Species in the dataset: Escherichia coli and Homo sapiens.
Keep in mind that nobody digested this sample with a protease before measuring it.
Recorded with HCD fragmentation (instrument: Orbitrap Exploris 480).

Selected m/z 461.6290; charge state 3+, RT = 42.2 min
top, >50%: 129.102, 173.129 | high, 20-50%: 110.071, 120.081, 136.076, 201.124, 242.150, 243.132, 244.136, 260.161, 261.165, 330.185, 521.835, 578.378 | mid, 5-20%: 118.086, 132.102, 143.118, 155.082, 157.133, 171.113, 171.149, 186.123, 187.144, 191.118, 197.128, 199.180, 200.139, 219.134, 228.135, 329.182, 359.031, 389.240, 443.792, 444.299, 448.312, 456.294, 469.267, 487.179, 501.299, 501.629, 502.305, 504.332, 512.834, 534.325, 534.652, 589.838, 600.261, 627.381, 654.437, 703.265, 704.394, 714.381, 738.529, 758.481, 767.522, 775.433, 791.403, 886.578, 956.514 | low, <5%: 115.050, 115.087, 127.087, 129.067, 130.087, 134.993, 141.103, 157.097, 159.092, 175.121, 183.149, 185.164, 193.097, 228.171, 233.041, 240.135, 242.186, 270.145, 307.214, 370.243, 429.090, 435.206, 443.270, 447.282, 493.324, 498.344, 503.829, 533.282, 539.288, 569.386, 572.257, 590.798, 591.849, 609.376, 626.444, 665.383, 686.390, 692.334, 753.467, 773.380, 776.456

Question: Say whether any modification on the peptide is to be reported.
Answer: No, nothing to report.

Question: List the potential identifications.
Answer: GGIIGVKGAKIKEL
Conf.: very high

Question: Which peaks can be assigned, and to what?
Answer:
- 115.050: b2
- 132.102: y1
- 200.139: a3
- 228.135: b3
- 243.132: y2-H2O
- 370.243: int. GAKI
- 389.240: y3
- 443.792: y8++
- 493.324: y9++
- 512.834: y10-H2O++
- 521.835: y10++
- 578.378: y11++
- 753.467: b9
- 758.481: y7
- 886.578: y8